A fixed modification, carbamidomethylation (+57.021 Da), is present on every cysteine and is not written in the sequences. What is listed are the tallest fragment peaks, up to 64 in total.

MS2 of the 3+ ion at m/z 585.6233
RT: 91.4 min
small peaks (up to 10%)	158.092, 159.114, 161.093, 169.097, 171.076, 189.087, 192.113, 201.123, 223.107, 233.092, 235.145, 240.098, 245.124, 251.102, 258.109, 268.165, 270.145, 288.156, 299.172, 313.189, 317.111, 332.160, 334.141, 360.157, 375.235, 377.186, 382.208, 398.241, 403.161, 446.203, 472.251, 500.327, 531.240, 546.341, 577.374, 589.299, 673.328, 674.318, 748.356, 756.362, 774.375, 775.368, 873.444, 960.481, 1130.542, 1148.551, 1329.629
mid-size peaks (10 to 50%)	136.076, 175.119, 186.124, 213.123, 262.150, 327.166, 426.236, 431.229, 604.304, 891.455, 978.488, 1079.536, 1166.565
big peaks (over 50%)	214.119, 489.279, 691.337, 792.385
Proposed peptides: {"[Acetyl]-AVNVYSTSVTSDNLSR": 0.99}
Formula: C73H119N21O29; Precursor mass error: -0.1 ppm; Explained intensity: 84%; Backbone bonds with an ion: 14 of 15; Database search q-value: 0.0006; Protein's organism: Mus musculus
Peak annotations: 136.08 -> immonium Y, 158.09 -> y1-NH3, 161.09 -> internal ST-CO, 171.08 -> internal ST-H2O, 175.12 -> y1, 186.12 -> internal VN-CO, 189.09 -> internal ST, 201.12 -> internal VT, 213.12 -> b2, 214.12 -> internal VN, 223.11 -> internal YS-CO, 233.09 -> internal YS-H2O, 245.12 -> y2-NH3, 251.10 -> internal YS, 262.15 -> y2, 270.15 -> internal TSV-H2O, 288.16 -> internal TSV, 299.17 -> a3, 313.19 -> internal VNV, 317.11 -> internal SDN, 327.17 -> b3, 375.24 -> y3, 398.24 -> a4, 426.24 -> b4, 472.25 -> y4-NH3, 489.28 -> y4, 589.30 -> b5, 604.30 -> y5, 673.33 -> y6-H2O, 691.34 -> y6, 774.38 -> y7-H2O, 792.39 -> y7, 873.44 -> y8-H2O, 891.46 -> y8, 960.48 -> y9-H2O, 978.49 -> y9, 1079.54 -> y10, 1148.55 -> y11-H2O, 1166.57 -> y11, 1329.63 -> y12

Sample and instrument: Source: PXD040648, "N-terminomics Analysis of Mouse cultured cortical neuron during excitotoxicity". Sampled organism(s): Mus musculus. Protease used: trypsin. MS/MS on LTQ Orbitrap, fragmentation by HCD.